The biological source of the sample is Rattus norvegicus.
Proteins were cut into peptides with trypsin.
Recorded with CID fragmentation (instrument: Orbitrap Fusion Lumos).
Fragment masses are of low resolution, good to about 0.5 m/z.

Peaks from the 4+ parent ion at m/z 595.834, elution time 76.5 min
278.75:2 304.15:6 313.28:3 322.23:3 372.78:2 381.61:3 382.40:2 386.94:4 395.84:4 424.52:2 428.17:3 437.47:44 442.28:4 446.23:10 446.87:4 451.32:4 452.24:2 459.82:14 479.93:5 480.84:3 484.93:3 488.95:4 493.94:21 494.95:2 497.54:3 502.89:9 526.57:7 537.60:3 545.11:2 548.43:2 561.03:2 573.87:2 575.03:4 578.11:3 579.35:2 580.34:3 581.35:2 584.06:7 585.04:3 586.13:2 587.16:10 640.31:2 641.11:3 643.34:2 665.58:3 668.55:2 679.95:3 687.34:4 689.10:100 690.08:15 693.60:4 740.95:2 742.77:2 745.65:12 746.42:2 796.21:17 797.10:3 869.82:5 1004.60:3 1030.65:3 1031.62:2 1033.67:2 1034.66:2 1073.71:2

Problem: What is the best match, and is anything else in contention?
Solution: [+304.2071]-HGGSFTLPLDTVK[+304.2071]DER
How sure: almost certain

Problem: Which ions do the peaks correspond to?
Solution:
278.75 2 ?
304.15 6 y_2
313.28 3 ?
322.23 3 ?
372.78 2 ?
381.61 3 ?
382.40 2 ?
386.94 4 ?
395.84 4 ?
424.52 2 ?
428.17 3 ?
437.47 44 b_6-H2O++
442.28 4 b_1
446.23 10 b_6++
446.87 4 ?
451.32 4 ?
452.24 2 ?
459.82 14 y_9+++
479.93 5 ?
480.84 3 ?
484.93 3 ?
488.95 4 ?
493.94 21 b_7-H2O++
494.95 2 ?
497.54 3 ?
502.89 9 b_7++
526.57 7 ?
537.60 3 ?
545.11 2 ?
548.43 2 ?
561.03 2 ?
573.87 2 ?
575.03 4 ?
578.11 3 ?
579.35 2 ?
580.34 3 ?
581.35 2 ?
584.06 7 ?
585.04 3 ?
586.13 2 ?
587.16 10 ?
640.31 2 ?
641.11 3 ?
643.34 2 b_4
665.58 3 b_10++
668.55 2 ?
679.95 3 ?
687.34 4 ?
689.10 100 y_9++
690.08 15 ?
693.60 4 ?
740.95 2 ?
742.77 2 ?
745.65 12 y_10++
746.42 2 ?
796.21 17 y_11++
797.10 3 ?
869.82 5 ?
1004.60 3 b_7
1030.65 3 ?
1031.62 2 ?
1033.67 2 ?
1034.66 2 ?
1073.71 2 ?